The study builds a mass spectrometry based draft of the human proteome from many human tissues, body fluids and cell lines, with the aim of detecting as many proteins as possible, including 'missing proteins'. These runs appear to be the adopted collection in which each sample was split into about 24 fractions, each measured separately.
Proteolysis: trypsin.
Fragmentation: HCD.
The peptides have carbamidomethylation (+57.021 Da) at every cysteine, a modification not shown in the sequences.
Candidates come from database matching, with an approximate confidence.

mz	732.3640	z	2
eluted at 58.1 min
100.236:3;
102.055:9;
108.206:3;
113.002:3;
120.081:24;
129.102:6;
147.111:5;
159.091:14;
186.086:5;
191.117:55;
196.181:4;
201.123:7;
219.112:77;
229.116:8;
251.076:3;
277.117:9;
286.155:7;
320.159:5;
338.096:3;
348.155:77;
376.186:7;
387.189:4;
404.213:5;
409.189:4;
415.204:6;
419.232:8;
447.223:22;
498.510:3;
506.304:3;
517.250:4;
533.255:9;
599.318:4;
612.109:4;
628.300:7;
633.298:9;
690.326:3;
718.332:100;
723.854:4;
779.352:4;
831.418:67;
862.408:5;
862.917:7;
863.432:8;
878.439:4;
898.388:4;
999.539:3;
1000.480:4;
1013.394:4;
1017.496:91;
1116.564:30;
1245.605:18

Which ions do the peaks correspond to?
y1 147.111
y3 404.213
y4 533.255
y6 718.332
y7 831.418
y8 1017.496
y9 1116.564
y10 1245.605
b2 219.112
b3 348.155
b4 447.223
b5 633.298
y1-H2O 129.102
y3-NH3 387.189
a2 191.117
a3 320.159
int(GQ) 186.086
int(EV-CO) 201.123
int(EV) 229.116
int(FE) 277.117
int(VW) 286.155
int(FEV) 376.186
imm E 102.055
imm F 120.081
imm W 159.091

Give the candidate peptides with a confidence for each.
{"AFEVWLGQEQEK": "99%"}

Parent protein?
Nesprin-1 (SYNE1, Q8NF91), residues 3503 to 3514.